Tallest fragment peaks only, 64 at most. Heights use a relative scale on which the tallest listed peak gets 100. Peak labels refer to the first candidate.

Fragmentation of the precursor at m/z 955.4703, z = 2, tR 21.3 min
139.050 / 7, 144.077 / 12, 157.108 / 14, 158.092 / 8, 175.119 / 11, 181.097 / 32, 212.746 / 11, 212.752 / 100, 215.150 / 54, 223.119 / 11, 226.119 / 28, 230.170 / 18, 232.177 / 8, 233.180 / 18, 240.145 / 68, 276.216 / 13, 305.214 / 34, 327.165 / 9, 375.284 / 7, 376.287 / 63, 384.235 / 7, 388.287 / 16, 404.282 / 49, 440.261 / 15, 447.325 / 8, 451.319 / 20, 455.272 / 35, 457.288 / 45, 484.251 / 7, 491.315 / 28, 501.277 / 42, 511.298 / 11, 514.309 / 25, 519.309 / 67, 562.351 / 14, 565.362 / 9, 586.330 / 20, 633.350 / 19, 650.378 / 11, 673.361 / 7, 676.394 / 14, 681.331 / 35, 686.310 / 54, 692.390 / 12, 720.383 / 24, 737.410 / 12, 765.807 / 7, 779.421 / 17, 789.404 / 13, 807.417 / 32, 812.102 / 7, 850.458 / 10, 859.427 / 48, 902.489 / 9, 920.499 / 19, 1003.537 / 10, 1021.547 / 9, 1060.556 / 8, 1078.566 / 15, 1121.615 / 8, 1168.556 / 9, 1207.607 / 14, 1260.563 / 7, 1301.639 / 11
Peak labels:
175.12	y1
404.28	b1
519.31	b2
633.35	b3
720.38	b4
807.42	b5
920.50	b6
1021.55	b7
1078.57	b8
1207.61	b9
157.11	y1-H2O
158.09	y1-NH3
686.31	y6-NH3
1260.56	y12-NH3
789.40	b5-H2O
902.49	b6-H2O
1003.54	b7-H2O
1060.56	b8-H2O
376.29	a1
491.32	a2
692.39	a4
779.42	a5
305.21	intact tag
ID: [+304.2071]-VDNSSLTGESEPQSR (confidence 0.99)
Modified residues: a TMTpro tag on the N-terminus | Elemental formula: C71[13C]7H129N21[15N]2O32 | Precursor mass error: -4.7 ppm | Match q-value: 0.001 | Measured neutral mass: 1908.926 Da

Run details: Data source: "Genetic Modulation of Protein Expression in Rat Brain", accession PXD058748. In terms of species, the sample is from Rattus norvegicus. Sample details: material: whole brain. Cleaved with trypsin. Mass spectrometer: Orbitrap Fusion. Fragmentation method: HCD.